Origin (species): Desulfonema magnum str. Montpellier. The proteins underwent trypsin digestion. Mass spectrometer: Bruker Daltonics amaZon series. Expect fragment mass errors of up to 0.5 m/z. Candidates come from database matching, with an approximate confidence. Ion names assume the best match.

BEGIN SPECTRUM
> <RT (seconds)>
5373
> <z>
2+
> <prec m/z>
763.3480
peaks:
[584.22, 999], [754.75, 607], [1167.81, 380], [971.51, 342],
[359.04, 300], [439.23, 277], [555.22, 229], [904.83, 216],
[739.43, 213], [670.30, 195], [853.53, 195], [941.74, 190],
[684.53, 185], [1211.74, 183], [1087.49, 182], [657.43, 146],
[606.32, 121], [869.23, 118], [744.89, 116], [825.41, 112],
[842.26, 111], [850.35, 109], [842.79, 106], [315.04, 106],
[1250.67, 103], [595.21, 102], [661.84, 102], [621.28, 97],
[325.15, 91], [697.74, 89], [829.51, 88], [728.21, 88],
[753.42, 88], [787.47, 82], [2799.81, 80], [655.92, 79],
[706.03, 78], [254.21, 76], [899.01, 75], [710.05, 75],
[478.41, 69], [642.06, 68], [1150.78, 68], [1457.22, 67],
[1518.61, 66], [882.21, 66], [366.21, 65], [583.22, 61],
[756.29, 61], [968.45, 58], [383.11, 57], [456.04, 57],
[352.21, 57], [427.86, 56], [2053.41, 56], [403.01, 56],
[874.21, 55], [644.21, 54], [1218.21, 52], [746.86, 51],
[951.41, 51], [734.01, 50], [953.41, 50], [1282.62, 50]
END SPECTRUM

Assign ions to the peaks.
584.22 y10++; 754.75 precursor-H2O++; 1167.81 y10; 971.51 y8; 359.04 b4; 439.23 y3; 555.22 b6; 670.30 y12++; 684.53 b7; 1087.49 b11; 657.43 y5; 869.23 b9; 825.41 y7-NH3; 842.26 y7; 1250.67 b12; 728.21 y6; 706.03 y13++; 642.06 y11++; 1150.78 y10-NH3; 456.04 b5; 953.41 y8-H2O; 1282.62 y11

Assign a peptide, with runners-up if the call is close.
DAGDPVENAAFYEK
Probability: 99%
Could also be: none found

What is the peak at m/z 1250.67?
The ion b12 accounts for m/z 1250.67: the first 12 residues (DAGDPVENAAFY), charge 1+.

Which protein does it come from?
Imidazole glycerol phosphate synthase subunit HisF (hisF1, A0A975BFP6), residues 28 to 41.